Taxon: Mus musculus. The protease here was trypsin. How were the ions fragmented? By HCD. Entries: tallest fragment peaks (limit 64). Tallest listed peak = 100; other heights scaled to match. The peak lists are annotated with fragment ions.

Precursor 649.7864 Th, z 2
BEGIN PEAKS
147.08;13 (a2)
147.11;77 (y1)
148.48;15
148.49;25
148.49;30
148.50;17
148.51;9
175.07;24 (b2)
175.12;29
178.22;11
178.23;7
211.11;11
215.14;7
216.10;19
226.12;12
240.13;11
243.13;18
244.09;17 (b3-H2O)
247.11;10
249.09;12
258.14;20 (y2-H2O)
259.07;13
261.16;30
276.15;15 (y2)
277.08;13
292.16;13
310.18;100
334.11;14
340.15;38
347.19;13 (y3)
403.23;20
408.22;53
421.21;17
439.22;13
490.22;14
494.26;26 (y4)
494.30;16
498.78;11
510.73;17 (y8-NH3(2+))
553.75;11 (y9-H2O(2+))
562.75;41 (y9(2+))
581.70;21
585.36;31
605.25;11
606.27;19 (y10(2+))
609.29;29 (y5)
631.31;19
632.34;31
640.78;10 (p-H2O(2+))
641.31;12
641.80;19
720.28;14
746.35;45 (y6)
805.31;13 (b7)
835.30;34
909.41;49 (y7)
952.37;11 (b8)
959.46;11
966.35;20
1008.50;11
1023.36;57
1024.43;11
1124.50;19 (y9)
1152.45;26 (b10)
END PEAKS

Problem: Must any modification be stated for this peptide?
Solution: The answer is no.

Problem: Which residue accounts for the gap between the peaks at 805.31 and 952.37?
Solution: The interval measures 147.06 and matches phenylalanine (F), residue mass 147.07.

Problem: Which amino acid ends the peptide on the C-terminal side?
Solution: K, that is, lysine.

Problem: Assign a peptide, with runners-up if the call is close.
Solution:
1) SSSQYHDFAEK, 0.99

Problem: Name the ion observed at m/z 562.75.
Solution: That's y9(2+) at m/z 562.75, in other words the last 9 residues (SQYHDFAEK), charge 2+.

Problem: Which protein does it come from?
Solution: Transcription factor 20 (Tcf20, Q9EPQ8), residues 1033 to 1043.